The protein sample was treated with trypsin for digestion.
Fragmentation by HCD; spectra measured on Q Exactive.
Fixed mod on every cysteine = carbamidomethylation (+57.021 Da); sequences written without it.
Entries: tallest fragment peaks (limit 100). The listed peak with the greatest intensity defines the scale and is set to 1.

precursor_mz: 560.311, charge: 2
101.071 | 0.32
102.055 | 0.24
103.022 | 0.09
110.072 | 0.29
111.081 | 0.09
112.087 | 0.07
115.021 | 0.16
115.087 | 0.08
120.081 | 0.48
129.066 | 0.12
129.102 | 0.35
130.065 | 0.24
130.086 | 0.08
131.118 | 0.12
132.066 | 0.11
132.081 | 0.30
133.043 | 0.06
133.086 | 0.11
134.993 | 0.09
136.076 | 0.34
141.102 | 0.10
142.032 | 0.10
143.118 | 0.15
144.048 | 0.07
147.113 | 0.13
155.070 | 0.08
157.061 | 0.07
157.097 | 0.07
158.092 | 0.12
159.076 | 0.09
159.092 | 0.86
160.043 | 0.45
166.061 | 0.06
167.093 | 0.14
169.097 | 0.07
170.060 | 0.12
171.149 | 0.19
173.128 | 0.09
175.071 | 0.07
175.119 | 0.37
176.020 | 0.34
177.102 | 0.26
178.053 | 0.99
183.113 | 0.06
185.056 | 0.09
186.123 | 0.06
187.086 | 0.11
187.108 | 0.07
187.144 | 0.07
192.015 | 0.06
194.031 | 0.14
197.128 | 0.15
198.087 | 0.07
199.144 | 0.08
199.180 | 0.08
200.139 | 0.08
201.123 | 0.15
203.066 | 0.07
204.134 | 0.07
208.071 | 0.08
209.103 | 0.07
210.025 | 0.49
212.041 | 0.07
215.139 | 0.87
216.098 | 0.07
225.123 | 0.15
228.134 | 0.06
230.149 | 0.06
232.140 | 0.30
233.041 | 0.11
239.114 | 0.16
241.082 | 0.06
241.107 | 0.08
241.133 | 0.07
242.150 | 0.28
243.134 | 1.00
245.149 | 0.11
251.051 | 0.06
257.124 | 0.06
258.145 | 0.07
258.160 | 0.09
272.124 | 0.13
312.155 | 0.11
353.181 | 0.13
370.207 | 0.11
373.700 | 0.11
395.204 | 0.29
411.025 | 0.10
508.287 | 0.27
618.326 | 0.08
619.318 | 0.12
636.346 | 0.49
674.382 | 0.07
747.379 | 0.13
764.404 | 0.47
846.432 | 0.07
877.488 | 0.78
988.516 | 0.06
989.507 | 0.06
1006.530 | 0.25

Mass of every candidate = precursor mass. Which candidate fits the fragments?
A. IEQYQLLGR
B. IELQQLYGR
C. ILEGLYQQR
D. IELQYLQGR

Pick B, IELQQLYGR.

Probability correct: 0.99
Fragment ions: immonium Q (101.071) | immonium E (102.055) | immonium R-NH3 (112.087) | immonium Y (136.076) | y1-NH3 (158.092) | y1 (175.119) | a2 (215.139) | b2-H2O (225.123) | y2 (232.140) | b2 (243.134) | LQQ internal (370.207) | y3 (395.204) | y4 (508.287) | y5-NH3 (619.318) | y5 (636.346) | y6-NH3 (747.379) | y6 (764.404) | y7 (877.488) | y8-H2O (988.516) | y8-NH3 (989.507) | y8 (1006.530)